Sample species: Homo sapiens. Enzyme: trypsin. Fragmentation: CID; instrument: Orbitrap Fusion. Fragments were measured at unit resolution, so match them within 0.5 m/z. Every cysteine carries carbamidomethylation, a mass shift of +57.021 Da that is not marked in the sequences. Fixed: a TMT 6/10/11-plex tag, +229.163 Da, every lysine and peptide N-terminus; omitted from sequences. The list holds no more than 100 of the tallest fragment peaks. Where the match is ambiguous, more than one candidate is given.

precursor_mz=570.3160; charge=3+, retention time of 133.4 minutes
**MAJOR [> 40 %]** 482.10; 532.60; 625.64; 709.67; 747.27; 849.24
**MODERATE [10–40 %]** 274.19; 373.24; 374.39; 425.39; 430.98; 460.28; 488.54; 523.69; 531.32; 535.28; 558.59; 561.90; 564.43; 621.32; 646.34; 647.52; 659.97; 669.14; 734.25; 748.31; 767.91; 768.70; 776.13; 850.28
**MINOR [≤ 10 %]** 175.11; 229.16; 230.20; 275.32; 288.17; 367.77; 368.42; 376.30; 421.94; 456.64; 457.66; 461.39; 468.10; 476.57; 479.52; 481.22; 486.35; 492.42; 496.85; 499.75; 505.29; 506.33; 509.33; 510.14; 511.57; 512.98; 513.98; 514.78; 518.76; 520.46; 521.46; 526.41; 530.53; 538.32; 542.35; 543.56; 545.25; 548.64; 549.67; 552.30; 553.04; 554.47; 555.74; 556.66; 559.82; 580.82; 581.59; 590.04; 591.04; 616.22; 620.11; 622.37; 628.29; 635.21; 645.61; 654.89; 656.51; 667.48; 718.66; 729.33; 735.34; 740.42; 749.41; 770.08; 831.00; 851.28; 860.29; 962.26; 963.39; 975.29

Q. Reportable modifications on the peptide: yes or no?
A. Nope.

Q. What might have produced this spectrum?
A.
- VYEIDITDASVVR (confidence 99%)

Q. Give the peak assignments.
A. 175.11 -> y1, 274.19 -> y2, 373.24 -> y3, 374.39 -> y7++, 425.39 -> b5++, 430.98 -> y8++, 460.28 -> y4, 461.39 -> y4 M+1, 482.10 -> b6++, 488.54 -> y9++, 531.32 -> y5, 532.60 -> b7++, 564.43 -> parent-H2O+++, 590.04 -> b8++, 621.32 -> b3, 622.37 -> b3 M+1, 625.64 -> b9++, 646.34 -> y6, 647.52 -> y6 M+1, 659.97 -> b10-H2O++, 669.14 -> b10++, 709.67 -> b11-H2O++, 718.66 -> b11++, 747.27 -> y7, 748.31 -> y7 M+1, 767.91 -> b12++